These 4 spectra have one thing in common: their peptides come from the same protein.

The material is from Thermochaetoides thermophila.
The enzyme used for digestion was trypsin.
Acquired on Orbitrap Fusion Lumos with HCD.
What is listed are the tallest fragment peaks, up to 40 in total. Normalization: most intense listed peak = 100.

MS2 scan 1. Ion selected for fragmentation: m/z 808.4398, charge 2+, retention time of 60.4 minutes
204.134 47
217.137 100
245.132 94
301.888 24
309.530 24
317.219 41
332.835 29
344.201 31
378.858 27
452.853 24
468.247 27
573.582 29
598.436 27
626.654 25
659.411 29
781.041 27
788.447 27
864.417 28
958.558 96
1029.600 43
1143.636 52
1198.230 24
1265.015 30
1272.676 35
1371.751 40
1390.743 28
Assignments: [(204.134, "y2 +GK"), (317.219, "y3 +I"), (659.411, "y7"), (788.447, "y8 +E"), (958.558, "y10 +GL"), (1029.600, "y11 +A"), (1143.636, "y12 +N"), (1272.676, "y13 +E"), (1371.751, "y14 +V"), (245.132, "b2 +MI"), (344.201, "b3 +V"), (217.137, "a2")]
Suggested sequence: MIVENAGLEGSVVIGK, 99%

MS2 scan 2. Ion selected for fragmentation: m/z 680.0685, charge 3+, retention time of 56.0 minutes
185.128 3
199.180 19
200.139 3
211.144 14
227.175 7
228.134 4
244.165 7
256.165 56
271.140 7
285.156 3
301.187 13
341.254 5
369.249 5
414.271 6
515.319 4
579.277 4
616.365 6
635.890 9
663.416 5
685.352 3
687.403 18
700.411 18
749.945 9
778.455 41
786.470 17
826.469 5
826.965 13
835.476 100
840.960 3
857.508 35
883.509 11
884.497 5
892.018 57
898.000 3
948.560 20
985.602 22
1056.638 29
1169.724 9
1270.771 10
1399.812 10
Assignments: [(244.165, "y2 +PK"), (301.187, "y3 +G"), (414.271, "y4 +L"), (515.319, "y5 +T"), (616.365, "y6 +T"), (687.403, "y7 +A"), (786.470, "y8 +V"), (857.508, "y9 +A"), (985.602, "y10 +K"), (1056.638, "y11 +A"), (1169.724, "y12 +L"), (1270.771, "y13 +T"), (635.890, "y13^2"), (1399.812, "y14 +E"), (700.411, "y14^2"), (749.945, "y15^2 +V"), (778.455, "y16^2 +G"), (835.476, "y17^2 +N"), (892.018, "y18^2 +L"), (948.560, "y19^2 +L"), (256.165, "b3 +AAL"), (369.249, "b4 +L"), (826.469, "y17-H2O^2"), (826.965, "y17-NH3^2"), (883.509, "y18-NH3^2"), (341.254, "a4"), (185.128, "int. AL"), (199.180, "int. LL-CO"), (200.139, "int. AK"), (227.175, "int. LL"), (228.134, "int. LN"), (271.140, "int. NGV"), (285.156, "int. LNG")]
Suggested sequence: AALLNGVETLAKAVATTLGPK, 99%

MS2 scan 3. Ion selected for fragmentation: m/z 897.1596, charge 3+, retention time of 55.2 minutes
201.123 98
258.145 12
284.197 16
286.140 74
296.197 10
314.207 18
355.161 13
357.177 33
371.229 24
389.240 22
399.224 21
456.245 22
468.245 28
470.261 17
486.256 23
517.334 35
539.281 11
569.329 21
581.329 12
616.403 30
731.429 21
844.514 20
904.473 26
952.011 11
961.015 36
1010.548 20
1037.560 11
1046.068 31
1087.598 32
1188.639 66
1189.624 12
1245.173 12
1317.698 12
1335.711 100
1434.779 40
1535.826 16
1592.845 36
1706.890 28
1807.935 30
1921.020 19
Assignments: [(389.240, "y3 +LEK"), (517.334, "y4 +K"), (616.403, "y5 +V"), (731.429, "y6 +D"), (844.514, "y7 +L"), (1087.598, "y9 +NE"), (1188.639, "y10 +T"), (1335.711, "y11 +F"), (1434.779, "y12 +V"), (1535.826, "y13 +T"), (1592.845, "y14 +G"), (1706.890, "y15 +N"), (1807.935, "y16 +T"), (904.473, "y16^2"), (1921.020, "y17 +L"), (961.015, "y17^2"), (1010.548, "y18^2 +V"), (1046.068, "y19^2 +A"), (1245.173, "y23^2"), (201.123, "b2 +SI"), (314.207, "b3 +L"), (371.229, "b4 +G"), (486.256, "b5 +D"), (258.145, "y2-H2O"), (1317.698, "y11-H2O"), (952.011, "y17-H2O^2"), (1037.560, "y19-NH3^2"), (296.197, "b3-H2O"), (468.245, "b5-H2O"), (581.329, "b6-H2O"), (284.197, "int. ILG"), (286.140, "int. LGD"), (357.177, "int. NEL"), (399.224, "int. ILGD")]
Suggested sequence: SILGDIAVLTNGTVFTNELDVKLEK, 99%

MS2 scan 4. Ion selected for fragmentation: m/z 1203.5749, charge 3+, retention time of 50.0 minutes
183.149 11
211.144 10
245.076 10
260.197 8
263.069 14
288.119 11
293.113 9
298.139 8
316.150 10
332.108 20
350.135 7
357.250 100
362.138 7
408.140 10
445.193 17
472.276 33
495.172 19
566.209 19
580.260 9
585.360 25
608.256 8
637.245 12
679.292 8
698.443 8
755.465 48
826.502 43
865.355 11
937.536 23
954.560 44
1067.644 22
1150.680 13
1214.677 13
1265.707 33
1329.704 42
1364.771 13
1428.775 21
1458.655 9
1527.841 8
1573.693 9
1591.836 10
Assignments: [(260.197, "y2 +LK"), (357.250, "y3 +P"), (472.276, "y4 +D"), (585.360, "y5 +L"), (698.443, "y6 +I"), (755.465, "y7 +G"), (826.502, "y8 +A"), (954.560, "y9 +Q"), (1067.644, "y10 +I"), (1214.677, "y11 +M(+15.99)"), (1329.704, "y12 +D"), (1428.775, "y13 +V"), (1591.836, "y14 +Y"), (316.150, "b3 +ISD"), (445.193, "b4 +E"), (608.256, "b5 +Y"), (679.292, "b6 +A"), (865.355, "b8 +AD"), (1458.655, "b13"), (937.536, "y9-NH3"), (1150.680, "y11-CH4SO"), (1265.707, "y12-CH4SO"), (1364.771, "y13-CH4SO"), (1527.841, "y14-CH4SO"), (298.139, "b3-H2O"), (580.260, "a5"), (183.149, "int. PL-CO"), (211.144, "int. PL"), (245.076, "int. DE"), (263.069, "int. DM(+15.99)"), (288.119, "int. TGE"), (293.113, "int. EY"), (332.108, "int. SDE"), (350.135, "int. GEY"), (362.138, "int. VDM(+15.99)"), (408.140, "int. DEY"), (495.172, "int. SDEY")]
Suggested sequence: ISDEYAADFNKGFNSATGEYVDM(+15.99)IQAGILDPLK, 99%

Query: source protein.
Mitochondrial heat shock protein 60-like protein (CTHT_0006080, G0RYB3, Chaetomium thermophilum).

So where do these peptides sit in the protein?
AALLNGVETLAKAVATTLGPK (40-60), SILGDIAVLTNGTVFTNELDVKLEK (313-337), MIVENAGLEGSVVIGK (481-496), ISDEYAADFNKGFNSATGEYVDMIQAGILDPLK (497-529).

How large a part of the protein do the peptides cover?
Sequence coverage is 17% (95 of 575 residues).